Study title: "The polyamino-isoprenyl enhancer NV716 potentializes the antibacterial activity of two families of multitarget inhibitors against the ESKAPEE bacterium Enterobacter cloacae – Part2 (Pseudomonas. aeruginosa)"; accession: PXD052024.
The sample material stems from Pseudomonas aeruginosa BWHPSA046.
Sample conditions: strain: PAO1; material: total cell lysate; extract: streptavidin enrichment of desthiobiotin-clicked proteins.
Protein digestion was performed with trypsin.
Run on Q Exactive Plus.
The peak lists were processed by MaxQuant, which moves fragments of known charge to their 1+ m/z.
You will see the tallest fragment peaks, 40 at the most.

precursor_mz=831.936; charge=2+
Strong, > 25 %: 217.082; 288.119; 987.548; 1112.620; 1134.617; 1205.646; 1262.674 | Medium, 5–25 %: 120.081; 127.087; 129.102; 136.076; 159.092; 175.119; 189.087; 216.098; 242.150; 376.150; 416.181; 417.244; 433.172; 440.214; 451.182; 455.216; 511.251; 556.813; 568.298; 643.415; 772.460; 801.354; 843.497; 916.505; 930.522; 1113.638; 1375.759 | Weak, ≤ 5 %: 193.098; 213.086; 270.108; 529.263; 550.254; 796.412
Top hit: SEALGAFGSAELILER (0.99)
Molecular formula: C73H119N19O25
Matched intensity: 66%
Measured neutral mass: 1661.857 Da
Order not shown by the fragments: S1-E2, L14-E15
Labelled peaks: Imm-F at 120.081, y1+ at 175.119, a2+ at 189.087, int. GSA at 216.098, b2+ at 217.082, int. ALG at 242.150, b3-H2O+ at 270.108, b3+ at 288.119, y3+ at 417.244, b5-H2O+ at 440.214, b6-H2O+ at 511.251, b6+ at 529.263, y5+ at 643.415, y6+ at 772.460, y7+ at 843.497, y8+ at 930.522, y9+ at 987.548, y10+ at 1134.617, y11+ at 1205.646, y12+ at 1262.674, y13+ at 1375.759